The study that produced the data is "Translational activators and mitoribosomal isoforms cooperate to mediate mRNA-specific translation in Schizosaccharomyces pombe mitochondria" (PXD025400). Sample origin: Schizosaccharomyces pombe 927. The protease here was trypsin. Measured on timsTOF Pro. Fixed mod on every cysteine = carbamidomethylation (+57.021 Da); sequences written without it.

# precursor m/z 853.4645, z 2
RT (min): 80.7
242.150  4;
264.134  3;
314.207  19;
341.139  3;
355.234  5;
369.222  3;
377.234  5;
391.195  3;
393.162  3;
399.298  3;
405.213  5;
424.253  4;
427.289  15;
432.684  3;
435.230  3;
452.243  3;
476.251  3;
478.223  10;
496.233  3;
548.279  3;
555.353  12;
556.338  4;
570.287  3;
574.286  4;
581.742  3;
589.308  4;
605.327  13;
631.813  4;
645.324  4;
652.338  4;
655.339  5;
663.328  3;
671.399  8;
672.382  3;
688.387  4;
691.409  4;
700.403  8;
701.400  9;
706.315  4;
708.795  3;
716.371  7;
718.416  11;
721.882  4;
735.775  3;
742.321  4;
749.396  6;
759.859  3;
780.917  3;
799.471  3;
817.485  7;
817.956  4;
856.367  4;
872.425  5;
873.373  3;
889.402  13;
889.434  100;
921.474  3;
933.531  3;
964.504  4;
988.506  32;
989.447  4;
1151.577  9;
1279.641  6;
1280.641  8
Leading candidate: SLLLQYVPSNISSER
Est. probability: 99%
Close rivals: none
Precursor mass error: +5.7 ppm
Intensity explained: 62%
From protein: Uncharacterized protein PB1E7.11c (SPAPB1E7.11c, Q9C0Z8)
Measured neutral mass: 1704.914 Da
Annotated peaks:
| m/z | ion |
|---|---|
| 242.150 | internal-LQ |
| 314.207 | b3 |
| 355.234 | internal-LLQ |
| 391.195 | y3 |
| 399.298 | a4 |
| 405.213 | internal-LQY |
| 427.289 | b4 |
| 478.223 | y4 |
| 555.353 | b5 |
| 574.286 | y5-NH3 |
| 631.813 | y11-NH3(2+) |
| 700.403 | b6-H2O |
| 701.400 | b6-NH3 |
| 718.416 | b6 |
| 799.471 | b7-H2O |
| 817.485 | b7 |
| 872.425 | y8-NH3 |
| 889.434 | y8 |
| 988.506 | y9 |
| 1151.577 | y10 |
| 1279.641 | y11 |
| 1280.641 | y11+i |